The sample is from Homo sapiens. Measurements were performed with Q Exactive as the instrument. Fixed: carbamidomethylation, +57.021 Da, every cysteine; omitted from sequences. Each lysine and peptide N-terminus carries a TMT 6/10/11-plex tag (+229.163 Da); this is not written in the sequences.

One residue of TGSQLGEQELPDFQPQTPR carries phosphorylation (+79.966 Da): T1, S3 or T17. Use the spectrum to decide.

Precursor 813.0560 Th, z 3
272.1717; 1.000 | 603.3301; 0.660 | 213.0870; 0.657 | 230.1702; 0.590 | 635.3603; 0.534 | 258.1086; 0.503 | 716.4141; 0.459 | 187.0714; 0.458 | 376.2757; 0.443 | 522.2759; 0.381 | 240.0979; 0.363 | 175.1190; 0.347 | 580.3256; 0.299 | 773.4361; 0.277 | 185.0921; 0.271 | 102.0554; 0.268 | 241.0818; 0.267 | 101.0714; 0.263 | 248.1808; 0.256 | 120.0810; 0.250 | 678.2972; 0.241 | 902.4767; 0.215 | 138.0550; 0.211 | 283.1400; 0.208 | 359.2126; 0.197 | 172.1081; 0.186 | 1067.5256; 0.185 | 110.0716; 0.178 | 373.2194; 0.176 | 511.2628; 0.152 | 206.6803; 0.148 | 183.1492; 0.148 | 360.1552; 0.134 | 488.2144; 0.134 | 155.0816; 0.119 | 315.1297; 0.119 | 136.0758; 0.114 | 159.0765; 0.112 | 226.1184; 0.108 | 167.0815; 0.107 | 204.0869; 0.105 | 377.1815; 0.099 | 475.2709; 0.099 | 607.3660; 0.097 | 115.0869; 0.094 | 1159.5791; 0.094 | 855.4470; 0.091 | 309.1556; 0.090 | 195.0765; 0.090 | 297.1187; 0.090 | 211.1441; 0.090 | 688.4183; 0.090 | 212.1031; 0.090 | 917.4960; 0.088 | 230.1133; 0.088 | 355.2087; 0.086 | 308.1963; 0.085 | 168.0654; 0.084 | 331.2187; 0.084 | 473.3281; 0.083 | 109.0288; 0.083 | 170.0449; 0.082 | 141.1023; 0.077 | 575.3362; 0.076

b4 at 603.3301, b5 at 716.4141 and b6 at 773.4361 can be matched with the modification on T17, but not with it on S3. b4 at 603.3301, b5 at 716.4141 and b6 at 773.4361: consistent with T17, not with T1. T17 is the modified position, so the peptide reads TGSQLGEQELPDFQPQT(ph)PR.

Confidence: 99%
Annotated peaks:
101.0714: immonium Q
102.0554: immonium E
120.0810: immonium F
175.1190: y1
230.1702: tag ion
272.1717: y2
297.1187: internal-GEQ-H2O
315.1297: internal-GEQ
331.2187: b1
355.2087: y3-H3PO4
360.1552: internal-PDF
475.2709: b3
488.2144: internal-PDFQ
575.3362: a4
580.3256: y5-H3PO4
603.3301: b4
678.2972: y5
688.4183: a5
716.4141: b5
773.4361: b6
855.4470: y7-H3PO4
902.4767: b7
1067.5256: y9-H3PO4
1159.5791: b9